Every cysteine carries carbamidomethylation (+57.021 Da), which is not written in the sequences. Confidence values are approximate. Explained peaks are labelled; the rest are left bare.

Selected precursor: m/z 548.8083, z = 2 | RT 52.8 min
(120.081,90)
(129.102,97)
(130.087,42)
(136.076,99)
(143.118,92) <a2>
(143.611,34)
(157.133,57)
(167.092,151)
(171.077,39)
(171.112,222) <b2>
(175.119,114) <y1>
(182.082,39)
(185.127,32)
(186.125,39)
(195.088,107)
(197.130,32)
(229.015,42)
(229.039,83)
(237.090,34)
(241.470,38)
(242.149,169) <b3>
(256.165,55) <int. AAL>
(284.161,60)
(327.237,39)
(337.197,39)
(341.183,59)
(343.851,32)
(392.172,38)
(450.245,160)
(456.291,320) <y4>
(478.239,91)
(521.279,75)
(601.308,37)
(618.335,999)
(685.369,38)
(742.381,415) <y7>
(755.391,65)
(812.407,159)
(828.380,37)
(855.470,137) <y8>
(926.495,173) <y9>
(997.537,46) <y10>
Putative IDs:
1) VAALGNDPLAR (0.99)
Modified residues: none | Calculated mass: 1095.6037 Da | Error: -1.5 ppm | Bonds covered: 6 of 10 | Taxon: Homo sapiens | Precursor neutral mass: 1095.602 Da

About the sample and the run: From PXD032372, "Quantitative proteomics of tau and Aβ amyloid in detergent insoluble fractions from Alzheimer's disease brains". The sample analysed here came from Homo sapiens. Conditions of this sample: material: frontal cortex; clinical group: Alzheimer's disease. Proteins were proteolysed with trypsin. Spectra from Orbitrap Eclipse, fragmentation method HCD.